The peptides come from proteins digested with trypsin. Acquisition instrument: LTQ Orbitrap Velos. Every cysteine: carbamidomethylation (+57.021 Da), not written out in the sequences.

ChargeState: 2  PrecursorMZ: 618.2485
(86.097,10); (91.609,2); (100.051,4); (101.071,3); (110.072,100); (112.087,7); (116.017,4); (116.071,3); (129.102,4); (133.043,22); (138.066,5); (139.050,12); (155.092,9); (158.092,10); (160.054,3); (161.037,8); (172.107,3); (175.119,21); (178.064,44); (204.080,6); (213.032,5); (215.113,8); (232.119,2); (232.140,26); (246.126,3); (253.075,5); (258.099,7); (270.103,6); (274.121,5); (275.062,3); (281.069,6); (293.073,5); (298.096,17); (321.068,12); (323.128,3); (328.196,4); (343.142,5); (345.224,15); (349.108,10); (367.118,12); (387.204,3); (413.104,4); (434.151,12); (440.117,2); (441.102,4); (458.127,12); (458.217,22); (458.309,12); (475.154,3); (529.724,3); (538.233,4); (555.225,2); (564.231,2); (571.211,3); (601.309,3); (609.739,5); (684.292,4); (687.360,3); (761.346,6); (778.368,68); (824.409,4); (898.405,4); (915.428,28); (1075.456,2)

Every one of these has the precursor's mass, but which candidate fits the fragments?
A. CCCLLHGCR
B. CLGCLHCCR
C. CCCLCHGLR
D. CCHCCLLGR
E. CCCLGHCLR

The peptide is CCHCCLLGR (D). Number of matched b and y ions: 6 for A, 4 for B, 7 for C, 11 for D and 6 for E.

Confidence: 99%
Annotated peaks: 110.07 imm H, 778.37 y6, 915.43 y7, 232.14 y2, 133.04 a1, 458.22 y7^2, 175.12 y1, 298.10 int. CH, 345.22 y3, 458.13 b3, 434.15 int. CCL, 458.31 y4, 321.07 b2, 86.10 imm L/I, 158.09 y1-17, 215.11 y2-17, 112.09 imm R-17, 761.35 y6-17, 270.10 int. CH-28, 274.12 int. CL, 609.74 precursor-17^2, 293.07 a2, 538.23 y8^2, 328.20 y3-17, 898.41 y7-17, 387.20 int. CLL, 246.13 int. CL-28, 601.31 y5-17, 571.21 int. HCCL, 529.72 y8-17^2, 440.12 b3-18, 1075.46 y8